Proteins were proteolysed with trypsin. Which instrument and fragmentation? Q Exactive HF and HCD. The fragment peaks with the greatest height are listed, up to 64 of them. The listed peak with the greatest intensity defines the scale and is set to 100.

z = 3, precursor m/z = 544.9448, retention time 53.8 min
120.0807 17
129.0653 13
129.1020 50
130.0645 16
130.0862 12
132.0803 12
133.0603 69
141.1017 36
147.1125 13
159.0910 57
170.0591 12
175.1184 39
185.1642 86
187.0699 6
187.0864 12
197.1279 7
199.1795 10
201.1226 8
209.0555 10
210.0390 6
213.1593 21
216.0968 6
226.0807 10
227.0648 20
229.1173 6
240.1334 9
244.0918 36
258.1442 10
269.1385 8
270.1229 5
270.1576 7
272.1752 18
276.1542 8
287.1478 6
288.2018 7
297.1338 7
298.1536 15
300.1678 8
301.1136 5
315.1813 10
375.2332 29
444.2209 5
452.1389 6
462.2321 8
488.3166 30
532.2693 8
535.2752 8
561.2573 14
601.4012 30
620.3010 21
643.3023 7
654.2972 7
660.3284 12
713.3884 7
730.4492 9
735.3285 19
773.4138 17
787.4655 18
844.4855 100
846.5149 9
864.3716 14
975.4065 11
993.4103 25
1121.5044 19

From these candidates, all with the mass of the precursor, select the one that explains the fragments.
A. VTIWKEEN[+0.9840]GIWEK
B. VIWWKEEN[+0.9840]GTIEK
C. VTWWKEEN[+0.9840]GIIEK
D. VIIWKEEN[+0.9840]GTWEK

Option D.

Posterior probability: 99%
Peaks accounted for: y1-H2O 129.1020, y1-NH3 130.0862, y1 147.1125, immonium W 159.0910, a2 185.1642, b2 213.1593, y2-H2O 258.1442, y2 276.1542, y3-H2O 444.2209, y3 462.2321, y9++ 561.2573, y5 620.3010, y10++ 654.2972, y6 735.3285, y7 864.3716, y8-H2O 975.4065, y8 993.4103, y9 1121.5044